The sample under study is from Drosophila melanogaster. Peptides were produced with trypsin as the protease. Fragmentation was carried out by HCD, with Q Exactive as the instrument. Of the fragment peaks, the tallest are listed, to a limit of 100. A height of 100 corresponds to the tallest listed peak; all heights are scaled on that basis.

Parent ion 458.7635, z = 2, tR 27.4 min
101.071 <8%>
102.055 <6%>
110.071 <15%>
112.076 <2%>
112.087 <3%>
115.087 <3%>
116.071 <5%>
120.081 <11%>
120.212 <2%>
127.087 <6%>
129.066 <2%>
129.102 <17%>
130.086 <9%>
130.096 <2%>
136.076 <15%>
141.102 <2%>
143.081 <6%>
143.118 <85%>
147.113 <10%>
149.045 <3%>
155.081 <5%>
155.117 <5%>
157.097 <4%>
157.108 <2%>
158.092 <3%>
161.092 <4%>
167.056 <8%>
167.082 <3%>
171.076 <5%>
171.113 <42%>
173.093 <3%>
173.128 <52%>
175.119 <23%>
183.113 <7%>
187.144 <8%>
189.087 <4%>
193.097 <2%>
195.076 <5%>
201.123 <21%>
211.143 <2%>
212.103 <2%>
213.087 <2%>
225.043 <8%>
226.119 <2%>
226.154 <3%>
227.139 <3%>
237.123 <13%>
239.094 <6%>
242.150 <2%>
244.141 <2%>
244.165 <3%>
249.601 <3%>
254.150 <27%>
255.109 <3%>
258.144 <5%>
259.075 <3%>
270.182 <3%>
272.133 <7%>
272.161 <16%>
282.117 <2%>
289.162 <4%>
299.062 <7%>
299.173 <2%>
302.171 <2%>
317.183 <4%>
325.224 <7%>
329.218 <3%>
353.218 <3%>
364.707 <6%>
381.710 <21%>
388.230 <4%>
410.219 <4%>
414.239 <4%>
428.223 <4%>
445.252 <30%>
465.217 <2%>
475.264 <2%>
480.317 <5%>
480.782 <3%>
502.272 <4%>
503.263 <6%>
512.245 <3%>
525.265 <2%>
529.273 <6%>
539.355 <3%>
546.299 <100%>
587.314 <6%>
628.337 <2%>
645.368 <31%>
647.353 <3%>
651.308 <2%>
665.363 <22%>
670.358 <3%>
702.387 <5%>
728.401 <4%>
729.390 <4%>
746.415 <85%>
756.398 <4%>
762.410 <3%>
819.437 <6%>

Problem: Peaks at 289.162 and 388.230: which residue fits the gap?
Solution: Delta = 99.068; match: valine (V) (residue mass 99.068).

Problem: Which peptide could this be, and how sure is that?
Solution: AVTVTGVNR, high, 99%

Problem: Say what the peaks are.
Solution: 112.087 -> imm. R-NH3; 129.102 -> internal-GV-CO; 143.118 -> a2+; 157.097 -> internal-GV; 157.108 -> y1-H2O+; 158.092 -> y1-NH3+; 171.113 -> b2+; 173.128 -> internal-VT-CO; 175.119 -> y1+; 183.113 -> internal-VT-H2O; 201.123 -> internal-VT; 244.165 -> a3+; 254.150 -> b3-H2O+; 258.144 -> internal-VTG; 272.133 -> y2-NH3+; 272.161 -> b3+; 289.162 -> y2+; 302.171 -> internal-TVT; 353.218 -> b4-H2O+; 364.707 -> y7-H2O++; 388.230 -> y3+; 414.239 -> y8-H2O++; 428.223 -> y4-NH3+; 445.252 -> y4+; 529.273 -> y5-NH3+; 546.299 -> y5+; 628.337 -> y6-NH3+; 645.368 -> y6+; 728.401 -> y7-H2O+; 729.390 -> y7-NH3+; 746.415 -> y7+

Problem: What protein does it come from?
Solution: Probable RNA helicase armi (armi, Q6J5K9), residues 327 to 335 (not unique: other genes encoding it, 5).

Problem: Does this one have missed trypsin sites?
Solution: Missed cleavages: none.

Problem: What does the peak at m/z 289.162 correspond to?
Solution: m/z 289.162 is y2+: the last 2 residues (NR), charge 1+.